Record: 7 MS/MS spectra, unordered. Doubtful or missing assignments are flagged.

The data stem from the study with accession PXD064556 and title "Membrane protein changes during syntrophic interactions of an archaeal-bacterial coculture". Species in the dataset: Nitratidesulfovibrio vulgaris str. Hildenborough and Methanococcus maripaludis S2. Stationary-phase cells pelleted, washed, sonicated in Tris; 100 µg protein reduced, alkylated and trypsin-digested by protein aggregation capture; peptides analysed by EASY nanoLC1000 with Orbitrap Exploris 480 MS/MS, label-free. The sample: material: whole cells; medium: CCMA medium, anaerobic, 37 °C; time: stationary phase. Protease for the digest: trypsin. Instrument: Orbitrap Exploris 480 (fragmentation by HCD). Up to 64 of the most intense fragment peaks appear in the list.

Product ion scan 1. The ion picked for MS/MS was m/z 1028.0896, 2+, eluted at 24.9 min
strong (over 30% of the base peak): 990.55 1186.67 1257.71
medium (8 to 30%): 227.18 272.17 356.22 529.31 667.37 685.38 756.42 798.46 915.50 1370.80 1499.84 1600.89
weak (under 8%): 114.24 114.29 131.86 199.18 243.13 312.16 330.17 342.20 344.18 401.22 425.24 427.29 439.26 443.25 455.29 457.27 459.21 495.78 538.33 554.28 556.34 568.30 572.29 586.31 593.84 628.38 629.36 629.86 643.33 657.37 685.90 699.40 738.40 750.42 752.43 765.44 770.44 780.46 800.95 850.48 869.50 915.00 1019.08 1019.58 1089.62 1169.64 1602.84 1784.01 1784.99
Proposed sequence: LLEVTEIAPVPQHVKEPR
Confidence: 99%
Runners-up: n/a
Calculated mass: 2054.1524 Da; Precursor mass error: +5.9 ppm; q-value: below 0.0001; Measured neutral mass: 2054.165 Da; Residues whose order the peaks leave open: P11-Q12, P17-R18
Interpreted peaks:
199.18  a2+
227.18  b2+
243.13  internal LE
272.17  y2+
312.16  internal EVT-H2O
330.17  internal EVT
342.20  internal LEV
344.18  internal TEI
356.22  b3+
401.22  y3+
427.29  a4+
443.25  internal LEVT
455.29  b4+
459.21  internal EVTE
529.31  y4+
538.33  b5-H2O+
556.34  b5+
593.84  y10++
628.38  y5+
629.36  y11++
667.37  b6-H2O+
685.38  b6+
685.90  y12++
750.42  y13++
765.44  y6+
780.46  b7-H2O+
798.46  b7+
800.95  y14++
850.48  y15++
869.50  b8+
915.00  y16++
915.50  y16++ iso1
990.55  y8+
1019.08  prec-H2O++
1019.58  prec-NH3++
1089.62  y9+
1169.64  y10-NH3+
1186.67  y10+
1257.71  y11+
1370.80  y12+
1499.84  y13+
1600.89  y14+
1784.01  b16+

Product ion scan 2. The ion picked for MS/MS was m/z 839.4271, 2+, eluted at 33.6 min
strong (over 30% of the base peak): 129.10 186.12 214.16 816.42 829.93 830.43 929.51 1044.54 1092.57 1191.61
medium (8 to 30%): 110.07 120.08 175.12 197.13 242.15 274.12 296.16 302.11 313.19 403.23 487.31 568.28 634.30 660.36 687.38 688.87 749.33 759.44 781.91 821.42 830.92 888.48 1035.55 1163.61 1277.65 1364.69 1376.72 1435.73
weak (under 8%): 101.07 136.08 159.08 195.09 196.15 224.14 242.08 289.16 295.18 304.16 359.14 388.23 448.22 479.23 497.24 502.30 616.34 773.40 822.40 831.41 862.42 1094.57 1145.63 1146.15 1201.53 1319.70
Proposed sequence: DWGKFDIEAEVVNR
Confidence: 90%
Runners-up: n/a
Calculated mass: 1676.8158 Da; Precursor mass error: +14.2 ppm; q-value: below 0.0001; Measured neutral mass: 1676.840 Da; Residues whose order the peaks leave open: A9-V11
Interpreted peaks:
120.08  imm. F
175.12  y1+
186.12  internal GK
274.12  a2+
289.16  y2+
302.11  b2+
359.14  b3+
388.23  y3+
448.22  internal GKFD
634.30  b5+
660.36  y11++
687.38  y6+
688.87  y12++
749.33  b6+
773.40  y13-NH3++
781.91  y13++
816.42  y7+
862.42  b7+
929.51  y8+
1044.54  y9+
1191.61  y10+
1319.70  y11+
1376.72  y12+
Likely co-fragmented peptide: QIASNAGFEGSIVVER (2+), giving b2+ 242.15, y2+ 304.16, b3+ 313.19, y3+ 403.23, y4+ 502.30, y7+ 759.44, y8+ 888.48, y9+ 1035.55, y10+ 1092.57, y11+ 1163.61, y12+ 1277.65, y13+ 1364.69, y14+ 1435.73

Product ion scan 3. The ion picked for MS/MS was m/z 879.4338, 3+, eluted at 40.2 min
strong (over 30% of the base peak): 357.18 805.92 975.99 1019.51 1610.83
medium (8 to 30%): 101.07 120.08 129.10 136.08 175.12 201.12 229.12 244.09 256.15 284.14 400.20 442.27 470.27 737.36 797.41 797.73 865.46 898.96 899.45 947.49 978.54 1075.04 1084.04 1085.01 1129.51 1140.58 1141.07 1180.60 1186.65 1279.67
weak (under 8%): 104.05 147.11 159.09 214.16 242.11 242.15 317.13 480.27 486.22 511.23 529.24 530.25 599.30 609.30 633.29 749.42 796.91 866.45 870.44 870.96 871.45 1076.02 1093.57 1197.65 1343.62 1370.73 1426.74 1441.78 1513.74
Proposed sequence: LDQLESGPWPSFVSDIKQEAAYR
Confidence: 90%
Runners-up: n/a
Calculated mass: 2635.2918 Da; Precursor mass error: -4.6 ppm; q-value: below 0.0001; Measured neutral mass: 2635.280 Da; Residues whose order the peaks leave open: L1-D2, P10-S11, E19-Y22
Interpreted peaks:
101.07  imm. Q
120.08  imm. F
136.08  imm. Y
159.09  imm. W
175.12  y1+
201.12  a2+
214.16  internal QL-CO
229.12  b2+
242.11  internal SGP
242.15  internal QL
244.09  internal DQ
256.15  internal PW-CO
284.14  internal PW
357.18  b3+
442.27  a4+
470.27  b4+
486.22  internal DQLE
599.30  b5+
609.30  y5+
633.29  internal PSFVSD
737.36  y6+
796.91  y14-H2O++
797.41  y14-NH3++
805.92  y14++
865.46  y7+
898.96  y15++
947.49  y16++
975.99  y17++
978.54  y8+
1019.51  y18++
1075.04  y19-H2O++
1084.04  y19++
1093.57  y9+
1140.58  y20++
1141.07  b21-H2O++
1180.60  y10+
1279.67  y11+
1426.74  y12+
1610.83  y14+

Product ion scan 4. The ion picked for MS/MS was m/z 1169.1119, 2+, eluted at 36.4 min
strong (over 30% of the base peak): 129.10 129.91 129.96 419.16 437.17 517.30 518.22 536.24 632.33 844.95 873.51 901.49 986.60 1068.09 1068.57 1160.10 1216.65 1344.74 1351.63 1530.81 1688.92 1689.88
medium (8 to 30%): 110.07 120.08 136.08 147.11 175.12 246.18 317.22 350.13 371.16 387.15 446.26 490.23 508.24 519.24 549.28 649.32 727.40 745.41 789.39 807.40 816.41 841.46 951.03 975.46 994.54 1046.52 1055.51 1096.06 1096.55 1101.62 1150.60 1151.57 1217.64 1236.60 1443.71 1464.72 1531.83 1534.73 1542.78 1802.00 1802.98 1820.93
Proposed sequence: SDFSVIGTWKDDIKIDAEAVK
Confidence: 99%
Runners-up: n/a
Calculated mass: 2336.1900 Da; Precursor mass error: +8.2 ppm; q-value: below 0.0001; Measured neutral mass: 2336.209 Da; Residues whose order the peaks leave open: S1-D2, G7-T8
Interpreted peaks:
120.08  imm. F
129.10  y1-H2O+
147.11  y1+
246.18  y2+
317.22  y3+
350.13  b3+
387.15  internal DAEA
419.16  b4-H2O+
437.17  b4+
446.26  y4+
517.30  y5+
518.22  b5-H2O+
536.24  b5+
632.33  y6+
649.32  b6+
727.40  y7-H2O+
745.41  y7+
789.39  b8-H2O+
807.40  b8+
844.95  y15++
873.51  y8+
901.49  y16++
951.03  y17++
975.46  b9-H2O+
986.60  y9+
994.54  y18++
1046.52  b19++
1068.09  y19++
1096.06  b20++
1101.62  y10+
1160.10  prec-H2O++
1216.65  y11+
1236.60  b11+
1344.74  y12+
1351.63  b12+
1464.72  b13+
1530.81  y13+
1688.92  y15+
1802.00  y16+
1820.93  b16+

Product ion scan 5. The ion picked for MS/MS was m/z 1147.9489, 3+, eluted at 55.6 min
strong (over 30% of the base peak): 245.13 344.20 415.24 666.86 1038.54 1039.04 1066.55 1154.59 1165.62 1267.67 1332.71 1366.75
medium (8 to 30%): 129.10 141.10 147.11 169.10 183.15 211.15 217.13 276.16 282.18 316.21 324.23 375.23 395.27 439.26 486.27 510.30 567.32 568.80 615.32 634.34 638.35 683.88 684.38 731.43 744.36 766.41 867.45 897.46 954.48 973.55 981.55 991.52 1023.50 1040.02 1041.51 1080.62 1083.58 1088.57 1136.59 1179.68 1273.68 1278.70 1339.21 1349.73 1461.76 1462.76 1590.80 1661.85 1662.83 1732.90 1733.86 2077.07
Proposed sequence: APILDGAQMGSLLVPFVAAEEPFDEIKEVVEK
Confidence: 70%
Runners-up: PAILDGAQMGSLLVPFVAAEEPFDEIKEVVEK (15%)
The peaks leave doubt about the order of one residue pair.
Measured neutral mass: 3440.825 Da
Interpreted peaks, assuming the first:
129.10  y1-H2O+
141.10  a2+
147.11  y1+
169.10  b2+
217.13  internal PF-CO
245.13  internal PF
276.16  y2+
282.18  b3+
344.20  internal VPF
375.23  y3+
395.27  b4+
415.24  internal PFVA
439.26  internal PILD
486.27  internal PFVAA
510.30  b5+
567.32  b6+
615.32  internal PFVAAE
638.35  b7+
666.86  y11++
731.43  y6+
766.41  b8+
897.46  b9+
954.48  b10+
1023.50  b11-H2O+
1038.54  y18++
1039.04  y18++ iso1
1041.51  b11+
1136.59  b12-H2O+
1154.59  b12+
1267.67  b13+
1332.71  y11+
1366.75  b14+
1461.76  y12+
1462.76  y12+ iso1
1590.80  y13+
Likely co-fragmented peptide: IPLLGQEMVVVKLDTDDDLAIVGTEAYEGVIK (3+), giving b2+ 211.15, b3+ 324.23, b9+ 981.55, y10+ 1066.55, b10+ 1080.62, y11+ 1165.62, b11+ 1179.68, y12+ 1278.70, y13+ 1349.73

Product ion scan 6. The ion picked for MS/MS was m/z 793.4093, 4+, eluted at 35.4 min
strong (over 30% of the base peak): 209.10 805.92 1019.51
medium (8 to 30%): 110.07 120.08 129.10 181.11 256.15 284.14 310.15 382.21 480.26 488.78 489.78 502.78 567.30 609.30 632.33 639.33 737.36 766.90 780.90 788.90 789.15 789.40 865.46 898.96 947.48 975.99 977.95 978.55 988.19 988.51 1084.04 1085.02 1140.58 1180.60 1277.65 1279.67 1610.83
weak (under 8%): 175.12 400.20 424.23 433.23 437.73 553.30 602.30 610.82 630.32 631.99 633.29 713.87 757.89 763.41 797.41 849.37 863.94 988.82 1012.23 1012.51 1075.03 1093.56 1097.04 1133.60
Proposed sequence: HATPKLDQLESGPWPSFVSDIKQEAAYR
Confidence: 99%
Runners-up: n/a
Calculated mass: 3169.5833 Da; Precursor mass error: +7.8 ppm; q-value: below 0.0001; Measured neutral mass: 3169.608 Da; Residues whose order the peaks leave open: H1-A2, P4-D7, P15-S16, E24-Y27
Interpreted peaks:
110.07  imm. H
120.08  imm. F
175.12  y1+
181.11  a2+
209.10  b2+
256.15  internal PW-CO
284.14  internal PW
310.15  b3+
382.21  b7++
433.23  y7++
437.73  b8-NH3++
489.78  y8++
502.78  b9++
567.30  b10++
609.30  y5+
610.82  b11++
630.32  b12-H2O++
631.99  y16+++
632.33  y16+++ iso1
633.29  internal PSFVSD
639.33  b12++
713.87  y12++
737.36  y6+
763.41  b7+
780.90  b14++
788.90  prec-H2O++++
789.15  prec-NH3++++
789.40  prec-NH3++++ iso1
797.41  y14-NH3++
805.92  y14++
863.94  b16-H2O++
865.46  y7+
898.96  y15++
947.48  y16++
975.99  y17++
978.55  y8+
1019.51  y18++
1075.03  y19-H2O++
1084.04  y19++
1093.56  y9+
1097.04  b20++
1133.60  b10+
1140.58  y20++
1180.60  y10+
1277.65  b12+
1279.67  y11+
1610.83  y14+

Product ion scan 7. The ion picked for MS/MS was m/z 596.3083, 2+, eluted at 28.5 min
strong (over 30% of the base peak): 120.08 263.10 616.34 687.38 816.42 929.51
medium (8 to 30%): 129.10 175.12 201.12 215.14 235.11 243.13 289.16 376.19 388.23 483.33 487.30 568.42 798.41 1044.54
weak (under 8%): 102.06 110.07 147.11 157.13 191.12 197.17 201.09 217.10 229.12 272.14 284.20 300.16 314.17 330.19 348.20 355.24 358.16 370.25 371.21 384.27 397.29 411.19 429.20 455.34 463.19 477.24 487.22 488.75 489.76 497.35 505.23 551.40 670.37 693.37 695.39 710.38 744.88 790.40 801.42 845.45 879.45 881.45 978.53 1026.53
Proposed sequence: FDIEAEVVNR
Confidence: 99%
Runners-up: n/a
Calculated mass: 1190.5932 Da; Precursor mass error: +7.5 ppm; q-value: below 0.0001; Measured neutral mass: 1190.602 Da; Residues whose order the peaks leave open: none
Interpreted peaks:
102.06  imm. E
120.08  imm. F
175.12  y1+
201.09  internal EA
201.12  internal DI-CO
215.14  internal IE-CO
229.12  internal DI
235.11  a2+
243.13  internal IE
263.10  b2+
272.14  y2-NH3+
289.16  y2+
300.16  internal AEV
314.17  internal IEA
348.20  a3+
358.16  internal DIE
371.21  y3-NH3+
376.19  b3+
388.23  y3+
429.20  internal DIEA
487.22  b4-H2O+
487.30  y4+
505.23  b4+
616.34  y5+
687.38  y6+
798.41  y7-H2O+
816.42  y7+
929.51  y8+
1026.53  y9-H2O+
1044.54  y9+